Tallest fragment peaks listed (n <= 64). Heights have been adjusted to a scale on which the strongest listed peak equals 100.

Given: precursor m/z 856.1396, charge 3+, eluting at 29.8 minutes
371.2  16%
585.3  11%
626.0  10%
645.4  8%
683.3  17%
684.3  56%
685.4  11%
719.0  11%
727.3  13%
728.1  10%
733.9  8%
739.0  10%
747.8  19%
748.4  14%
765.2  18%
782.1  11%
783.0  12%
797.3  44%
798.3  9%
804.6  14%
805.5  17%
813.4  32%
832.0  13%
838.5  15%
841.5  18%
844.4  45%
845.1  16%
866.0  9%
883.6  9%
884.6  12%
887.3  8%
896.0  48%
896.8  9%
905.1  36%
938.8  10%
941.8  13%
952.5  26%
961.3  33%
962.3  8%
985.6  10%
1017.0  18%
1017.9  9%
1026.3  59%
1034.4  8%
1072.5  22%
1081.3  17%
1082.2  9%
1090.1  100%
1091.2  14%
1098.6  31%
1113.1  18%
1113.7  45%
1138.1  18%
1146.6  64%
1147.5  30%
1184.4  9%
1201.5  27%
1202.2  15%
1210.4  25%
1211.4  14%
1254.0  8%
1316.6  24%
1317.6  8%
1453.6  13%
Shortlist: {"RVDTIVLSTQHDENVTLEQLKK": "99%"}
Modified residues: none; Share of listed intensity explained: 58%; Bond coverage: 15 of 21; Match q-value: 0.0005; Species: Trichococcus patagoniensis; Order not fixed by the main ion series: R1-D3, T4-I5, S8-T9, N14-T16
Interpreted peaks: b3 or y3-NH3 at 371.2, b5 at 585.3, b11^2 at 626.0, y5 at 645.4, b12^2 at 683.3, b6 at 684.3, b6 13C at 685.4, b13^2 at 747.8, b7 at 797.3, b7 13C at 798.3, b16-H2O^2 at 896.0, b16^2 at 905.1, y16^2 at 941.8, b17-H2O^2 at 952.5, b17^2 at 961.3, b9 at 985.6, b18-H2O^2 at 1017.0, b18^2 at 1026.3, y9 at 1072.5, b19^2 at 1090.1, y19^2 at 1098.6, b20^2 at 1146.6, y10 at 1201.5, b21^2 at 1210.4, y11 at 1316.6, y11 13C at 1317.6, y12 at 1453.6

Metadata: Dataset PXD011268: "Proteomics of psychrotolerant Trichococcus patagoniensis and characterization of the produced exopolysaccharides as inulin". The sample was obtained from Trichococcus patagoniensis. The sample: strain: DSM 18806T; material: cells; treatment: growth at 30 °C; extract: French press lysate, in-gel tryptic digest; fraction: gel slice b. The protease used was trypsin. Fragmentation by CID; spectra measured on LTQ Orbitrap. Fragment m/z values are accurate only to about 0.5.